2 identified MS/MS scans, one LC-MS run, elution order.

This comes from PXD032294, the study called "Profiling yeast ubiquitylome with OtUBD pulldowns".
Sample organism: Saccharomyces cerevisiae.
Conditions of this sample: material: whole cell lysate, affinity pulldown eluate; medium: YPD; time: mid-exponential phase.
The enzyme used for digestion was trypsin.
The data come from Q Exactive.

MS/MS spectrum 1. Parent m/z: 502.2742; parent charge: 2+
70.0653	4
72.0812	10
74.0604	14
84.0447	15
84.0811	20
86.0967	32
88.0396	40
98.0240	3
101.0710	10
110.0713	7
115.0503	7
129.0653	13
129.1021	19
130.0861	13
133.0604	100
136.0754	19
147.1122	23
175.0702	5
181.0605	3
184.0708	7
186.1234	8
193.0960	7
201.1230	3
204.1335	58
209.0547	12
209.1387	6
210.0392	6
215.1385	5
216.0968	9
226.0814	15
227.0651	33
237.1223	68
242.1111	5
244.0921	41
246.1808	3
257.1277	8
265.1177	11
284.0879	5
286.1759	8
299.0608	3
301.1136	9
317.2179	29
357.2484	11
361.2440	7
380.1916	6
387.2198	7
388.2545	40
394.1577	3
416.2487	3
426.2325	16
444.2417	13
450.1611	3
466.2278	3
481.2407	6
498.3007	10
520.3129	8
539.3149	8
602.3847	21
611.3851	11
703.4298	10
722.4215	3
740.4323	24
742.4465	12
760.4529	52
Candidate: DQGTTIAIGK, 99%
Calculated mass: 1002.5346 Da; Backbone bonds with an ion: 7 of 9; Protein match: Eukaryotic peptide chain release factor GTP-binding subunit (SUP35, P05453); Position in protein: 670-679
Matched peaks:
147.11 y1
204.13 y2
317.22 y3
388.25 y4
602.38 y6
703.43 y7
760.45 y8
244.09 b2
301.11 b3
129.10 y1-H2O
130.09 y1-NH3
186.12 y2-H2O
742.45 y8-H2O
226.08 b2-H2O
227.07 b2-NH3
284.09 b3-NH3
88.04 a1
216.10 a2
215.14 int. TI
286.18 int. TIA
387.22 int. TTIA
74.06 Imm-T
84.04 Imm-Q-NH3
84.08 Imm-K-NH3
86.10 Imm-L/I
101.07 Imm-Q
Likely interfering peptide: TYEIHTLK/2 at m/z 502.77, with b2 265.12, y3 361.24, b3 394.16, y4 498.30, y5 611.39, y6 740.43

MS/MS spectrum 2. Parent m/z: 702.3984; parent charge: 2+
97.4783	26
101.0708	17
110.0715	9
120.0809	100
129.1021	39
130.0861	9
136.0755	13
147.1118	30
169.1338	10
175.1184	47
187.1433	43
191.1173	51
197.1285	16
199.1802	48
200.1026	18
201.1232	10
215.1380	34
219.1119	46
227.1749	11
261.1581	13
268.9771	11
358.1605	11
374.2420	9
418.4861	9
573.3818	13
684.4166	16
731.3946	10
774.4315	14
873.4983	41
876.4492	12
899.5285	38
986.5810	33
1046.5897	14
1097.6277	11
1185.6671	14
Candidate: AFAQLVNTVLAEK, 90%
Calculated mass: 1402.7820 Da; Backbone bonds with an ion: 5 of 12; Protein match: Calcium/calmodulin-dependent protein kinase I (CMK1, P27466); Position in protein: 394-406
Matched peaks:
147.11 y1
774.43 y7
873.50 y8
986.58 y9
1185.67 y11
219.11 b2
129.10 y1-H2O
130.09 y1-NH3
191.12 a2
200.10 int. AQ
201.12 int. TV
101.07 Imm-Q
120.08 Imm-F